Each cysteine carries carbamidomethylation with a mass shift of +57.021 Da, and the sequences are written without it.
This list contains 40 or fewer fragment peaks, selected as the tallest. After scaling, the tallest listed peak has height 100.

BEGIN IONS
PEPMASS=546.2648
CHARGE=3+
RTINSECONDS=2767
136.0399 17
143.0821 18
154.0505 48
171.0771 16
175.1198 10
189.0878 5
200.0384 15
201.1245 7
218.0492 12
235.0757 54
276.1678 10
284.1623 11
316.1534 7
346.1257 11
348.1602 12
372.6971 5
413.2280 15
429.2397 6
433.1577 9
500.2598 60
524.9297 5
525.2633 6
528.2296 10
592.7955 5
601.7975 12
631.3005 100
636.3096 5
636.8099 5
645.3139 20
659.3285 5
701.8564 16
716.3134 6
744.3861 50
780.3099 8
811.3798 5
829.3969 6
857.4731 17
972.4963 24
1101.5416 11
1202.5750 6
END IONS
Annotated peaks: 175.1198 y1; 276.1678 y2; 413.2280 y3; 500.2598 y4; 631.3005 y5; 316.1534 y5²⁺; 744.3861 y6; 372.6971 y6²⁺; 857.4731 y7; 429.2397 y7²⁺; 972.4963 y8; 1101.5416 y9; 601.7975 y10²⁺; 645.3139 y11²⁺; 701.8564 y12²⁺; 235.0757 b2; 348.1602 b3; 780.3099 b7; 592.7955 y10-H2O²⁺; 636.3096 y11-H2O²⁺; 171.0771 b2-CH4SO; 284.1623 b3-CH4SO; 716.3134 b7-CH4SO; 829.3969 b8-CH4SO; 524.9297 prec-CH4SO³⁺; 189.0878 internal ST; 201.1245 internal LS; 346.1257 internal TED; 433.1577 internal STED; 525.2633 prec-CH4SO³⁺ iso1; 636.8099 y11-H2O²⁺ iso1
Putative IDs: {"SM(+15.99)LSTEDLLMSHTR": "99%"}
Molecular formula: C66H113N19O25S2
Precursor mass error: +7.9 ppm
Intensity explained: 80%
Bonds covered: 12 of 13
Taxon: Homo sapiens
Observed mass: 1635.773 Da
Order not shown by the fragments: S1-M2

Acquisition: The sample derives from Homo sapiens. Cleaved with trypsin. Peptides were fragmented with HCD.